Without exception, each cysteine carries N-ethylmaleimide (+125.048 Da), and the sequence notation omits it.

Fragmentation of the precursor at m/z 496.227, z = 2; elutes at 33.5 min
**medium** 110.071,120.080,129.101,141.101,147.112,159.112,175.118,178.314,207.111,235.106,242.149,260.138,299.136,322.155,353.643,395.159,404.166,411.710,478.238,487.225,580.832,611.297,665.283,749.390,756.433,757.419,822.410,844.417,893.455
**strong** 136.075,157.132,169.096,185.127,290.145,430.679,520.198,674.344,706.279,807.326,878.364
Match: LATWDDDR
Match confidence: near certain
Alternative assignments: none close
Mods: none
Chemical formula: C42H62N12O16
Order not fixed by the main ion series: none
Explained peaks:
157.132 → a2
175.118 → y1
185.127 → b2
290.145 → y2
353.643 → y5++
395.159 → y6-H2O++
404.166 → y6++
430.679 → y7-H2O++
487.225 → p-H2O++
520.198 → y4
706.279 → y5
807.326 → y6
878.364 → y7

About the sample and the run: Organisms in this study: Yarrowia lipolytica and Rhodotorula toruloides. Conditions of this sample: strain: IFO0880; material: cells; method: label-free data-dependent acquisition, Orbitrap Fusion Lumos. Proteins were subjected to digestion with trypsin. Fragmentation used: HCD.